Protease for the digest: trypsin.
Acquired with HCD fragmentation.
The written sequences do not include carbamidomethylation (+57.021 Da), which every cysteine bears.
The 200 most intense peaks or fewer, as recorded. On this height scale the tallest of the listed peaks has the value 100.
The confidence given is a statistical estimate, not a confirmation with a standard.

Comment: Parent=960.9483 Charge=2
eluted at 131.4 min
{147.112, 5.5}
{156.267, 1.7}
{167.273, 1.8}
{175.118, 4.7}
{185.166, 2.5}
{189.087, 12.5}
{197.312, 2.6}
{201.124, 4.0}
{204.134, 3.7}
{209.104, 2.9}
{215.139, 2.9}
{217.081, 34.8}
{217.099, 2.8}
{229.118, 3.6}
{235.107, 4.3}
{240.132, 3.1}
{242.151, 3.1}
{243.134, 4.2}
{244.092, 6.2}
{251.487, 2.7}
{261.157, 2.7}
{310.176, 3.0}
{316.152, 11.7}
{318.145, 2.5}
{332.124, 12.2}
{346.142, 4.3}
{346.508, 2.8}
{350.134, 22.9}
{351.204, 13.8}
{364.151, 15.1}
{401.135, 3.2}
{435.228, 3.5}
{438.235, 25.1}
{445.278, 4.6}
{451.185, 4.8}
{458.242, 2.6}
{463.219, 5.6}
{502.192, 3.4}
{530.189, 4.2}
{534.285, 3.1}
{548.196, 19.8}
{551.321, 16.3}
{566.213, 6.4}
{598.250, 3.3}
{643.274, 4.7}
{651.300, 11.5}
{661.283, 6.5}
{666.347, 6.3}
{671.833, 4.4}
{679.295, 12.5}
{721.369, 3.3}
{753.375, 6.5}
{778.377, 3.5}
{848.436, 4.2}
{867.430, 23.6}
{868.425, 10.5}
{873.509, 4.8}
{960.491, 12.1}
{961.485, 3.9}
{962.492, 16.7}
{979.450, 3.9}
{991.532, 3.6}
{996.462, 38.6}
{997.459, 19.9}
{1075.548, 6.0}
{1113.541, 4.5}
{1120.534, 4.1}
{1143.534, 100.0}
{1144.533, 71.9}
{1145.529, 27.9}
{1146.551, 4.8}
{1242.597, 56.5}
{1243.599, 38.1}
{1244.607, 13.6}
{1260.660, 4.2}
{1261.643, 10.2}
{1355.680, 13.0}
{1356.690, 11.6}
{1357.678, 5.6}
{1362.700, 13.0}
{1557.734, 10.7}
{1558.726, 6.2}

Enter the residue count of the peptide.
It contains 17 residues.

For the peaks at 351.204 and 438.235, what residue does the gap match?
The gap is 87.031, which matches serine (S), residue mass 87.032.

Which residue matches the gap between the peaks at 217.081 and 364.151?
A difference of 147.070 is observed; it matches phenylalanine (F), residue mass 147.068.

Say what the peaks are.
147.112,y1
189.087,a2
201.124,internal LS
217.081,b2
217.099,internal FS-H2O
229.118,internal DL
235.107,internal FS
244.092,internal EN
316.152,internal SDL
332.124,internal FSD-H2O
346.142,b3-H2O
350.134,internal FSD
351.204,y3
364.151,b3
438.235,y4
451.185,b4
463.219,internal FSDL
534.285,y5-NH3
548.196,b5-H2O
551.321,y5
566.213,b5
651.300,a6
661.283,b6-H2O
666.347,y6
679.295,b6
753.375,y7
778.377,b7
867.430,y8
979.450,y9-NH3
996.462,y9
997.459,y9 M+1
1143.534,y10
1144.533,y10 M+1
1145.529,y10 M+2
1242.597,y11
1243.599,y11 M+1
1244.607,y11 M+2
1355.680,y12
1356.690,y12 M+1
1557.734,y14
1558.726,y14 M+1

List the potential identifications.
1. SEFSDLVFENSDLSGFK (prob. 99%)

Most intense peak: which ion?
Ion y10 is the peak at m/z 1143.534: the last 10 residues (FENSDLSGFK), charge 1+.

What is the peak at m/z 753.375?
Peak at m/z 753.375, assigned y7: the last 7 residues (SDLSGFK), charge 1+.

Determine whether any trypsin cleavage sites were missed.
Count: 0.